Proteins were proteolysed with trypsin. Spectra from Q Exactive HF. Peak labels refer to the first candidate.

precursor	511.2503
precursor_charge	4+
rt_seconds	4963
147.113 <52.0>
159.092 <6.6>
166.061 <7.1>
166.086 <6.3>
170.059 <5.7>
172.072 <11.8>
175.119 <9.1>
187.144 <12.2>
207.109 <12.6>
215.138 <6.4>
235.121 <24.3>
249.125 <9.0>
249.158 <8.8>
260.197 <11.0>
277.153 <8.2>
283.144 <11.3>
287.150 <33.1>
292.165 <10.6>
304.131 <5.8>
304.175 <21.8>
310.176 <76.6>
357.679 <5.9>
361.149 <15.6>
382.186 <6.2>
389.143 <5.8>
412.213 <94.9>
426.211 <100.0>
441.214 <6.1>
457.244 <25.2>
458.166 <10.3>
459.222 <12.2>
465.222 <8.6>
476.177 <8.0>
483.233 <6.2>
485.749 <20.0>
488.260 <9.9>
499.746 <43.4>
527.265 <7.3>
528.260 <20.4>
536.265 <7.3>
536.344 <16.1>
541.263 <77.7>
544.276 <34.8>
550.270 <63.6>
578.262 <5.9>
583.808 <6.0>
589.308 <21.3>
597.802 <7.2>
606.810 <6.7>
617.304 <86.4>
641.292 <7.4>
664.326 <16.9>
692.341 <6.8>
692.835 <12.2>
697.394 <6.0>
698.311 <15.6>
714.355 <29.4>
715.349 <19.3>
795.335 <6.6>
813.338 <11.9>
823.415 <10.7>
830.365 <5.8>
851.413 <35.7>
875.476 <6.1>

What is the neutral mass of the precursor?
2040.972 Da, where the mass equals 4 times (m/z − 1.00728).

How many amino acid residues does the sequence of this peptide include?
Number of residues: 17.

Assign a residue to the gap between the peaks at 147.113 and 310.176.
Gap: 163.063 | Match: tyrosine (Y) | Residue mass: 163.063

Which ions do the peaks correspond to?
147.113,y1 +K
310.176,y2 +Y
457.244,y3 +F
544.276,y4 +S
830.365,y7 +DGN
304.175,b2 +FR
488.260,b4 +PS
617.304,b5 +E
714.355,b6 +P
357.679,b6(2+)
851.413,b7 +H
426.211,b7(2+)
499.746,b8(2+) +F
550.270,b9(2+) +T
606.810,b10(2+) +L
664.326,b11(2+) +D
692.835,b12(2+) +G
292.165,y2-H2O
641.292,y5-NH3
698.311,y6-NH3
813.338,y7-NH3
287.150,b2-NH3
541.263,b9-H2O(2+)
597.802,b10-H2O(2+)
589.308,a5
823.415,a7
172.072,internal GN
187.144,internal TL-CO
215.138,internal TL
235.121,internal PH
249.125,internal FT
382.186,internal PHF
483.233,internal PHFT

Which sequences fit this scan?
FRPSEPHFTLDGNSFYK
ID confidence: 99%

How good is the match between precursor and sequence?
The error is +1.3 ppm, given a calculated m/z of 511.2496.